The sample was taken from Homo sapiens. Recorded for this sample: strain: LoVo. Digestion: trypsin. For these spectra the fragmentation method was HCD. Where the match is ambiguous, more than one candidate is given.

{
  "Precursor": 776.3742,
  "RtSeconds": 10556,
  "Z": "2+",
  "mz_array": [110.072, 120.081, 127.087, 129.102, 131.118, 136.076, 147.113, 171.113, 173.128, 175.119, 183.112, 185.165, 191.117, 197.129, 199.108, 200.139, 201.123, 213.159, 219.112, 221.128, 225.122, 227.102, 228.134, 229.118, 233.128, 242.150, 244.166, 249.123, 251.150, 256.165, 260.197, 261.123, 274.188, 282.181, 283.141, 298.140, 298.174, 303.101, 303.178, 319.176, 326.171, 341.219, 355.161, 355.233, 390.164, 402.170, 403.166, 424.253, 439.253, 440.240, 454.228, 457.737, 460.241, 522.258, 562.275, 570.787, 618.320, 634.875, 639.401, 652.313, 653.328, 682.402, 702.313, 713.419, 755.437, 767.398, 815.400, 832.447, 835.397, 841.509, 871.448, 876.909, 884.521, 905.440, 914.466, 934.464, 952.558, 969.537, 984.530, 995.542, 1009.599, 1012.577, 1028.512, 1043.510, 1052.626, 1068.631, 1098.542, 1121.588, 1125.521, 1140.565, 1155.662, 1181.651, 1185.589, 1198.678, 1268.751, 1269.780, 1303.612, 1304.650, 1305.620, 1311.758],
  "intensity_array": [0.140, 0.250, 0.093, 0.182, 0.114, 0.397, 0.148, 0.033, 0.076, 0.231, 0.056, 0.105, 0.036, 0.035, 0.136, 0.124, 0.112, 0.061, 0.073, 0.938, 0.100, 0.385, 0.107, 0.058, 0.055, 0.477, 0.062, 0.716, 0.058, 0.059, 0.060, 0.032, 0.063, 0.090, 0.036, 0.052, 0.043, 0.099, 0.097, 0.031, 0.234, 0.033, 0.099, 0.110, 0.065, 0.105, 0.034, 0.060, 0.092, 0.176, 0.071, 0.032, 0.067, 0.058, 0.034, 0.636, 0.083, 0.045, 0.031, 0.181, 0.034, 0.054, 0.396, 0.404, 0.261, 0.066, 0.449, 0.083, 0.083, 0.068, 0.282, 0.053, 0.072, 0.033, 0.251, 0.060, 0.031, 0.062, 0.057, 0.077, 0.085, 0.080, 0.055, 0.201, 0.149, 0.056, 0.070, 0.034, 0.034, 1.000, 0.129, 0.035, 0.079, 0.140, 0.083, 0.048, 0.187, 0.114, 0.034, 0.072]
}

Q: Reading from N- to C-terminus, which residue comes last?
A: R, arginine.

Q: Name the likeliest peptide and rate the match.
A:
* TFYPEVLMMHQR	0.99

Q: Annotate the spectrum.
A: immonium H at 110.072, immonium F at 120.081, immonium Y at 136.076, y1 at 175.119, VL-CO internal at 185.165, PE-CO internal at 199.108, EV-CO internal at 201.123, VL internal at 213.159, a2 at 221.128, PE internal at 227.102, EV internal at 229.118, YP-CO internal at 233.128, b2 at 249.123, YP internal at 261.123, y2 at 303.178, PEV internal at 326.171, YPE internal at 390.164, PEVL internal at 439.253, y3 at 440.240, y7(2+) at 457.737, y8(2+) at 522.258, y9-NH3(2+) at 562.275, y9(2+) at 570.787, y10(2+) at 652.313, y5 at 702.313, y6 at 815.400, y7 at 914.466, y8 at 1043.510, y9 at 1140.565, y10 at 1303.612

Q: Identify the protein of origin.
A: Zinc finger protein 217 (ZNF217, O75362), residues 719 to 730.

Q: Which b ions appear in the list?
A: b2.

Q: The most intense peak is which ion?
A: The signal at m/z 1140.565 corresponds to y9, namely the last 9 residues (PEVLMMHQR), charge 1+.

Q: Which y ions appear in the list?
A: y1, y2, y3, y5, y6, y7, y8, y9 and y10.